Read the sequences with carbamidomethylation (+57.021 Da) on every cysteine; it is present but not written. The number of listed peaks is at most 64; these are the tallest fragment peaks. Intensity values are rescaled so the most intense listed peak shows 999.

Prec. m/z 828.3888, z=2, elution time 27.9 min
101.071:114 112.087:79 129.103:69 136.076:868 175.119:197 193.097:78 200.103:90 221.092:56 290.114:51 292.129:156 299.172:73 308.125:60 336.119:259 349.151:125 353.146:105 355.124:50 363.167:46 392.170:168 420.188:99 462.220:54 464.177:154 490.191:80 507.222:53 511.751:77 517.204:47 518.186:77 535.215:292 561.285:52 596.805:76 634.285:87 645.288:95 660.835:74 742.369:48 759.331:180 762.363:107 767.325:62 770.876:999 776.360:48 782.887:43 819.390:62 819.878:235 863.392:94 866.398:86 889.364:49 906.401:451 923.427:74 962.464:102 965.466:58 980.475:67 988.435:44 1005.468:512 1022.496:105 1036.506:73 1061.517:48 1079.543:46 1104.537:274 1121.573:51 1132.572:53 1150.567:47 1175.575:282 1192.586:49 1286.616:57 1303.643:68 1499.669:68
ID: DGYQAVVFNNRGCR
Assignment confidence: 99%
Theoretical neutral mass: 1654.7634 Da | Matched intensity: 84% | Cleavages seen: 10 of 13 | Measured neutral mass: 1654.763 Da
Peak annotations:
- immonium Q, 101.071
- immonium R-NH3, 112.087
- immonium Y, 136.076
- y1, 175.119
- int. GY-CO, 193.097
- int. QA, 200.103
- int. GY, 221.092
- int. YQ, 292.129
- int. QAV, 299.172
- a3, 308.125
- b3, 336.119
- int. GYQ, 349.151
- int. YQA, 363.167
- y3, 392.170
- int. GYQA, 420.188
- y7^2+, 462.220
- b4, 464.177
- a5, 507.222
- y8^2+, 511.751
- b5-H2O, 517.204
- b5-NH3, 518.186
- b5, 535.215
- y9^2+, 561.285
- y10^2+, 596.805
- b6, 634.285
- y5-NH3, 645.288
- y11^2+, 660.835
- y12^2+, 742.369
- y6-NH3, 759.331
- y13-NH3^2+, 762.363
- y13^2+, 770.876
- y6, 776.360
- prec-H2O^2+, 819.390
- prec-NH3^2+, 819.878
- b8-NH3, 863.392
- y7-NH3, 906.401
- y7, 923.427
- y8-NH3, 1005.468
- y8, 1022.496
- y9-NH3, 1104.537
- y9, 1121.573
- y10-NH3, 1175.575

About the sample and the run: Sample details: run type: standard. Fragmentation was done with HCD. Material: synthetic peptides.